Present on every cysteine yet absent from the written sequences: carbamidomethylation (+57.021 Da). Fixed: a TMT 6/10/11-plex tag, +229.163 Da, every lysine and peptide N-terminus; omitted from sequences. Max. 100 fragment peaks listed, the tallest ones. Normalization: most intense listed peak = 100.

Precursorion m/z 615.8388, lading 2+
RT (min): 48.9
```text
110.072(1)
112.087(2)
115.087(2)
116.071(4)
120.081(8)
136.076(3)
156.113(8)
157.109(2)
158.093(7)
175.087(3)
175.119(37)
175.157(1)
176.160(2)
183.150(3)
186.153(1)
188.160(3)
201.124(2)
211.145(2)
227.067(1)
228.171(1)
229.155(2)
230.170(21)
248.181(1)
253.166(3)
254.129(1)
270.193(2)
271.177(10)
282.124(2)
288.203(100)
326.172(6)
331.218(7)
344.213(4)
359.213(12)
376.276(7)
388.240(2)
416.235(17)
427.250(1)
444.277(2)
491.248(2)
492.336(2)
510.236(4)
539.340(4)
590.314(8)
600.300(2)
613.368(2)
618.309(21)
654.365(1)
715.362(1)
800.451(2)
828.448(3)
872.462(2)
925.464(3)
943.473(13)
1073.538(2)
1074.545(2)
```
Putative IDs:
1. EGW(ox)PLDIR: 90%
Modified residues: oxidation on W3 | Molecular formula: C53[13C]4H88N13[15N]O16 | Protein match: Aconitate hydratase, mitochondrial (Aco2, Q99KI0) | Protein positions: 371-378 | Protein's organism: Mus musculus | Order not fixed by the main ion series: none
Annotated peaks: 288.203 y2; 175.119 y1; 230.170 whole tag; 618.309 b3; 416.235 b2; 943.473 b6; 359.213 b1; 271.177 y2-NH3; 590.314 a3; 331.218 a1; 158.093 y1-NH3; 326.172 internal PLD; 183.150 internal PL-CO; 925.464 b6-H2O; 828.448 b5; 872.462 y7; 112.087 Imm-R-NH3; 157.109 y1-H2O; 800.451 a5; 613.368 y5; 270.193 y2-H2O; 388.240 a2; 211.145 internal PL; 600.300 b3-H2O; 715.362 b4

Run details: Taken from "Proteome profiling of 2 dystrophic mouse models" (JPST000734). The sample material stems from Mus musculus. The proteins had been digested by trypsin. Instrument and fragmentation method: Q Exactive, HCD.